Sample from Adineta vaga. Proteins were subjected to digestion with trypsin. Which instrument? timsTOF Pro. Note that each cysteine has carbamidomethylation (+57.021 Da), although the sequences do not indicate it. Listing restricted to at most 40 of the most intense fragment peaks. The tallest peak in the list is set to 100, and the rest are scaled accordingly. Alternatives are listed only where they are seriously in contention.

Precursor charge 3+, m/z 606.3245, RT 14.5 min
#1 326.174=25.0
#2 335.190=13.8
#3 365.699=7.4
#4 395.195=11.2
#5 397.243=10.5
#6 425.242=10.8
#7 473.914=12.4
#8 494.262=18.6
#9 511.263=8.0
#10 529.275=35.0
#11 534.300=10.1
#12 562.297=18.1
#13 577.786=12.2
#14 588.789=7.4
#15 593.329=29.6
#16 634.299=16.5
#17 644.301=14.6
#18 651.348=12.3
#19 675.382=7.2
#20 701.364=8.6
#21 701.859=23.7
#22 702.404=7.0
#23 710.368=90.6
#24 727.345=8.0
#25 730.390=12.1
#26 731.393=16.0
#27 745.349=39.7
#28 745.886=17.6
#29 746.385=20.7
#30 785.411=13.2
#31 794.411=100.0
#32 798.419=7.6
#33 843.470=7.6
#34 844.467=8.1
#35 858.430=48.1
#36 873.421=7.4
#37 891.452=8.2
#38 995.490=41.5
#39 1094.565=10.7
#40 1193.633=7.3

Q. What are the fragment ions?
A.
794.411	y15++
710.368	y13++
858.430	y8
995.490	y9
745.349	y7
529.275	y5
593.329	internal PAPEVV
326.174	internal PEV
701.859	y13-NH3++
746.385	y14++ iso1
494.262	internal PAPEV
562.297	internal PEVVH
745.886	y14++
644.301	y6
335.190	y3
785.411	b15++
395.195	internal PAPE
425.242	internal PEVV
1094.565	y10
701.364	y13-H2O++
727.345	y7-H2O
511.263	y5-H2O
1193.633	y11
675.382	internal PEVVHI

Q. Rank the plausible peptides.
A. TKPAPEVVHITN[+0.9840]GHSTK
Assignment confidence: 0.99

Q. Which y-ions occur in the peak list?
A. y3, y5, y6, y7, y8, y9, y10, y11, y13, y14 and y15.

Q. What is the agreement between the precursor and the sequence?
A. Calculated m/z: 606.3232; error: +2.1 ppm.